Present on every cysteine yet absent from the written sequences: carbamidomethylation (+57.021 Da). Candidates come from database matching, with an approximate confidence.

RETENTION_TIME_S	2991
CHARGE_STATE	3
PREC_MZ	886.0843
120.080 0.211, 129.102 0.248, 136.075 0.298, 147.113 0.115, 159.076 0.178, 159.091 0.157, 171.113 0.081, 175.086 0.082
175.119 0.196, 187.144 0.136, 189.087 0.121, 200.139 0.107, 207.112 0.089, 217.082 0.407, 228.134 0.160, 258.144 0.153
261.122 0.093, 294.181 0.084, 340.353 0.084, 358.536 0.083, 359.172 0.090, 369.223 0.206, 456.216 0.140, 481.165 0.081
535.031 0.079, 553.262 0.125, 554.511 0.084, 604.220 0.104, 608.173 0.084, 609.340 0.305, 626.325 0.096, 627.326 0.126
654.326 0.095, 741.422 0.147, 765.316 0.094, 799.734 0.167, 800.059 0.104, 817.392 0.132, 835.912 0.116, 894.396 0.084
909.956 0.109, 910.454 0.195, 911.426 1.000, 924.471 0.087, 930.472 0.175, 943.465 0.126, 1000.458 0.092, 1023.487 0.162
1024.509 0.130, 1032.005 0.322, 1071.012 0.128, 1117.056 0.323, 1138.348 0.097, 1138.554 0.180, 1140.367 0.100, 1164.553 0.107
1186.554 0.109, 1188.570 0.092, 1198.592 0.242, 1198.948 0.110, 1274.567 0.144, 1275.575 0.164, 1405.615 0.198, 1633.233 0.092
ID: KSQYFYIDNDMINIPFNYQDK
Confidence: very high
Mods: none
Precursor error: -0.2 ppm
Share of listed intensity explained: 37%
Backbone bonds with an ion: 10 of 20
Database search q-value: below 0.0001
Stretches of unproven order: K1-F5, D8-D10, P15-N17, Y18-D20
Matched peaks:
| m/z | ion |
|---|---|
| 147.113 | y1 |
| 553.262 | y4 |
| 911.426 | y7 |
| 456.216 | y7^2 |
| 1024.509 | y8 |
| 1138.554 | y9 |
| 626.325 | y10^2 |
| 654.326 | b5 |
| 817.392 | b6 |
| 930.472 | b7 |
| 1274.567 | b10 |
| 1405.615 | b11 |
| 129.102 | y1-18 |
| 894.396 | y7-17 |
| 359.172 | int. PFN |
| 765.316 | int. PFNYQD |
| 120.080 | imm F |
| 136.075 | imm Y |
| 1275.575 | b10+i |

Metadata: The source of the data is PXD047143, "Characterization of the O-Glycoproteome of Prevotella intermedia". Sampled organism(s): Prevotella intermedia ATCC 25611 = DSM 20706. The sample: strain: ATCC 25611. Proteins were cut into peptides with trypsin. Instrument: Orbitrap Fusion Lumos.